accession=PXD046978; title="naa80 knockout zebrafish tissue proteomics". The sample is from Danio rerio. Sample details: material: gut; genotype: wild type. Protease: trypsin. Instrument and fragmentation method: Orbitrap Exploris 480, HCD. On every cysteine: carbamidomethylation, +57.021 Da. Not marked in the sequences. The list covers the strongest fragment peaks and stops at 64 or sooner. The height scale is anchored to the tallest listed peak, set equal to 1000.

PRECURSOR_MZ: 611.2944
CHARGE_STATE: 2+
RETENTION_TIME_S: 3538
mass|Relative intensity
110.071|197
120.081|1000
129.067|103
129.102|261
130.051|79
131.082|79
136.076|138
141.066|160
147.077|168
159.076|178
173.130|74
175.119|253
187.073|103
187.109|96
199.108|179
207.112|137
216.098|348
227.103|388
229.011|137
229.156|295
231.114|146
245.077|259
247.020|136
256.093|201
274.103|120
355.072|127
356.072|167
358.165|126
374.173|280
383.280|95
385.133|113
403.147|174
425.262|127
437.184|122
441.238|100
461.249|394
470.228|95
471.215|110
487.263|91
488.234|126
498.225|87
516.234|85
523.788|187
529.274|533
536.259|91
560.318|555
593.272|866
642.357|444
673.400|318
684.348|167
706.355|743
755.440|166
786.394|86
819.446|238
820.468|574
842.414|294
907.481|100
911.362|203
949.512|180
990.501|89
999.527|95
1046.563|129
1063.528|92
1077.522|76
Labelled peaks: 175.119 y1, 437.184 y3, 536.259 y4, 593.272 y5, 706.355 y6, 819.446 y7, 1063.528 y9, 159.076 b2, 274.103 b3, 403.147 b4, 516.234 b5, 529.274 y5-CH4SO, 642.357 y6-CH4SO, 755.440 y7-CH4SO, 141.066 b2-H2O, 256.093 b3-H2O, 385.133 b4-H2O, 498.225 b5-H2O, 131.082 a2, 488.234 a5
Best match: GTDELLGVM(ox)DR 0.99
Modifications: oxidation on M9
Precursor mass error: +2.9 ppm
Bonds covered: 8 of 10
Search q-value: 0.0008
Protein's organism: Danio rerio
Precursor neutral mass: 1220.574 Da